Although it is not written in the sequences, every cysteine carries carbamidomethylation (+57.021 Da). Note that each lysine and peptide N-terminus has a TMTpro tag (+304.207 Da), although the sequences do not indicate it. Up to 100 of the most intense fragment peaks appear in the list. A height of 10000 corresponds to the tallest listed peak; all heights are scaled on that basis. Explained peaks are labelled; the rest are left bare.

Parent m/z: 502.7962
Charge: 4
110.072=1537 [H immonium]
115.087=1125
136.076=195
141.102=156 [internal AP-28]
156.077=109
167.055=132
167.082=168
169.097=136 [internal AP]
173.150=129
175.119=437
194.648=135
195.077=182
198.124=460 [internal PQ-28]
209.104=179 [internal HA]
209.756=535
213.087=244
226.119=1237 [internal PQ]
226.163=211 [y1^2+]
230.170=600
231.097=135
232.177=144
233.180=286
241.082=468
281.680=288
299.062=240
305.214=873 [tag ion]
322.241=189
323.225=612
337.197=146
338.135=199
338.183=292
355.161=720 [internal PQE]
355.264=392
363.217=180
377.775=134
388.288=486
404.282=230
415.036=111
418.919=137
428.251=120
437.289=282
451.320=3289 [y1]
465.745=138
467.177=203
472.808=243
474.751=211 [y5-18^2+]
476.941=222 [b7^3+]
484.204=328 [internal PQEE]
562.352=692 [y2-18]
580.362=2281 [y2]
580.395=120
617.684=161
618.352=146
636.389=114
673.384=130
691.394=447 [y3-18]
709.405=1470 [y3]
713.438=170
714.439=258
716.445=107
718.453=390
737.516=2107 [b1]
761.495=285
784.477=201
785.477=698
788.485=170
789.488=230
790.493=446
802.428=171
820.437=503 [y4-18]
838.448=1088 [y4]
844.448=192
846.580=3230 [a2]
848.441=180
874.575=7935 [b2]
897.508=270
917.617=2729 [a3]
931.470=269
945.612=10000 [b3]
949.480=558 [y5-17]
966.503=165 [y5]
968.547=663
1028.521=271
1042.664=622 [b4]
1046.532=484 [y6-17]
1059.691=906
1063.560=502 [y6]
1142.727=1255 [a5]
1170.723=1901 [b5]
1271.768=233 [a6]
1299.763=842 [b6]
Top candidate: KHAPQEEQ(deam)K (99%)
Mods: deamidation on Q8 | Elemental formula: C70[13C]21H149N17[15N]6O26 | Calculated mass: 2007.1571 Da | Share of listed intensity explained: 75% | Cleavages seen: 8 of 8 | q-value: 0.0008 | Protein match: Cofilin-2-like (LOC103062012, A0A9F2R965) | Residues: 5-13 | Taxon: Python bivittatus

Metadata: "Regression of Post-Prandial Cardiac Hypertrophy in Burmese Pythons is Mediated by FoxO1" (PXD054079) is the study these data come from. The sample originates from Python bivittatus. Ventricle lysed in SDS buffer, reduced/alkylated, SP3 digestion with Lys-C/trypsin, TMTpro 16-plex labelling, high-pH reversed-phase fractionation into 12 fractions, nano C18 LC on Q Exactive HF-X, HCD MS2 data-dependent top-15. The proteins were cleaved with trypsin. Which instrument? Q Exactive HF-X. Fragment m/z values are singly charged equivalents where a charge could be assigned, and as recorded otherwise.